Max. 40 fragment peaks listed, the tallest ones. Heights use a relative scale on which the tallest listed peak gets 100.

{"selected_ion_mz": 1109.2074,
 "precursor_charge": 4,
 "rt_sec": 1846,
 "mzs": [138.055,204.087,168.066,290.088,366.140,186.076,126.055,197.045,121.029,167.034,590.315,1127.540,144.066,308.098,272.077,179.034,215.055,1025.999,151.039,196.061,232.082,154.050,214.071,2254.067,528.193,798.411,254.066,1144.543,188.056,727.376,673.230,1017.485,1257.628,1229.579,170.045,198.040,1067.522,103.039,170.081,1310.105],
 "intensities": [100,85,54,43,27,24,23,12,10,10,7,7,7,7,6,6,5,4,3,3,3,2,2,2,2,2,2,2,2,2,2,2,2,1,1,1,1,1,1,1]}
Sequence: SSLNQTYIC[Carbamidomethyl]SVAHPASSTK, glycosylated (about 2383 Da of glycan, composition uncertain) (prob. 90%)
Neutral mass: 4432.800 Da
Matched peaks:
HexNAc fragment oxonium	138.06
HexNAc fragment oxonium	144.07
HexNAc-2H2O oxonium	168.07
HexNAc-H2O oxonium	186.08
HexNAc oxonium	204.09
NeuGc-H2O oxonium	290.09
NeuGc oxonium	308.10
HexHexNAc oxonium	366.14
Hex2HexNAc oxonium	528.19
y6	590.32
y7	727.38
y8	798.41
Y0 2+	1026.00
Y1 2+	1127.54
y11	1144.54
y12	1257.63
Y3 2+	1310.11
Y1	2254.07

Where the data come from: Species: Equus caballus. Experimental condition: material: synovial fluid; extract: native (no depletion). The digesting enzyme was trypsin. Note that the instrument was Q Exactive.